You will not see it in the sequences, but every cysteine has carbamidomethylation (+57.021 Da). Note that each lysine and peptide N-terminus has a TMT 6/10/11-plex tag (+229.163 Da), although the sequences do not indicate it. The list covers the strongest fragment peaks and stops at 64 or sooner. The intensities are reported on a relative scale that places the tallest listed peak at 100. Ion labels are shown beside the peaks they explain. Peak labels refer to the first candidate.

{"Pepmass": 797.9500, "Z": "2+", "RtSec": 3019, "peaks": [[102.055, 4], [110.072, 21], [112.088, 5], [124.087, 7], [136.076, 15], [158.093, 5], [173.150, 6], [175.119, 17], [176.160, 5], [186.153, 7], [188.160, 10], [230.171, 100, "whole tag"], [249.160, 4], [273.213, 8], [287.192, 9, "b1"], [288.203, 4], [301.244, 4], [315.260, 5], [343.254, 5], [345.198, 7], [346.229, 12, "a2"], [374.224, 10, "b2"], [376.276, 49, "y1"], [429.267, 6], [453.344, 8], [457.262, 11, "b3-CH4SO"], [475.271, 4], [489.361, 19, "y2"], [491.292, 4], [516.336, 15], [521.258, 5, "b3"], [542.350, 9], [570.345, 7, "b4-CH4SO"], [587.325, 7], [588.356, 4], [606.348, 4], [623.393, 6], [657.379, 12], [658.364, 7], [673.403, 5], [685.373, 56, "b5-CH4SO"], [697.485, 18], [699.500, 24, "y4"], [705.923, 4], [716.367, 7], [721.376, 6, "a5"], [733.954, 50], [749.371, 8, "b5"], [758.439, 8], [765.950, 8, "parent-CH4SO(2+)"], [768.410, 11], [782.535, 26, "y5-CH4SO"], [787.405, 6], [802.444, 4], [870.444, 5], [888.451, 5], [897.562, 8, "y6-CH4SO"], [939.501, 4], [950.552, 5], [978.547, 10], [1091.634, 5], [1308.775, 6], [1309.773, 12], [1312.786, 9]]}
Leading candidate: GSM[Oxidation]IDM[Oxidation]PLLK, probability 90%
Modified residues: oxidation on M3 and oxidation on M6
Molecular formula: C64[13C]8H125N13[15N]2O20S2
Calculated mass: 1593.8876 Da
Mass error: -1.3 ppm
Share of listed intensity explained: 47%

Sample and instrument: Species of origin: Mus musculus. Protein cleavage by trypsin. MS/MS acquired on Q Exactive HF.